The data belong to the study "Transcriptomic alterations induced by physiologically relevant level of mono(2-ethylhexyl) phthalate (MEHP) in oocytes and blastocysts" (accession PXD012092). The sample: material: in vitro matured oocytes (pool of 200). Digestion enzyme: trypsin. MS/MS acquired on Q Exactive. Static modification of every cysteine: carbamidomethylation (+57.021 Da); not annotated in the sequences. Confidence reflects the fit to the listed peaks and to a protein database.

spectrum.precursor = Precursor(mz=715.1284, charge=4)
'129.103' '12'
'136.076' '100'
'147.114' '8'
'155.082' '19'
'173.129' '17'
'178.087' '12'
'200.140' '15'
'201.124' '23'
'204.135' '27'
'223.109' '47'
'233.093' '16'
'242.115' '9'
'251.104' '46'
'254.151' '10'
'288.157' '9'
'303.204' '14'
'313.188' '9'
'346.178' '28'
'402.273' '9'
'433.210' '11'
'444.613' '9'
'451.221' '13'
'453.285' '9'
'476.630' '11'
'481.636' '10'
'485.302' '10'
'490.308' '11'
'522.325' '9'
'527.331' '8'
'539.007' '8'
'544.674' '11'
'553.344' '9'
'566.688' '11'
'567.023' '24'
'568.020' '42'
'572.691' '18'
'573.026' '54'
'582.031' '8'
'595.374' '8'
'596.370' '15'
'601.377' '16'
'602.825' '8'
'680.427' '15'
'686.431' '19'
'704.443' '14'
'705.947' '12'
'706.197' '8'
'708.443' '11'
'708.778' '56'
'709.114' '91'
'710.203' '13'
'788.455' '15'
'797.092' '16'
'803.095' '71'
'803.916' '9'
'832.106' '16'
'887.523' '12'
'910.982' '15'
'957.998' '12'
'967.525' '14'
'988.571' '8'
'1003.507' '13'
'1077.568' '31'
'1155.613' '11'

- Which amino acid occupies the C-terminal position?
  K, lysine.

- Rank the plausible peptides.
  YSLSPGVGYLTLHTQDHTVASIDVVGK (prob. 99%)

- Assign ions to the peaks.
  147.114 -> y(1); 204.135 -> y(2); 303.204 -> y(3); 402.273 -> y(4); 788.455 -> y(8); 887.523 -> y(9); 988.571 -> y(10); 803.916 -> y(15)²⁺; 910.982 -> y(17)²⁺; 967.525 -> y(18)²⁺; 1077.568 -> y(20)²⁺; 1155.613 -> y(22)²⁺; 803.095 -> y(23)³⁺; 832.106 -> y(24)³⁺; 251.104 -> b(2); 451.221 -> b(4); 129.103 -> y(1)-H2O; 233.093 -> b(2)-H2O; 346.178 -> b(3)-H2O; 433.210 -> b(4)-H2O; 223.109 -> a(2); 155.082 -> PG internal; 173.129 -> SL-CO internal; 201.124 -> SL internal; 242.115 -> SPG internal; 254.151 -> PGV internal; 288.157 -> SLS internal; 136.076 -> Y immonium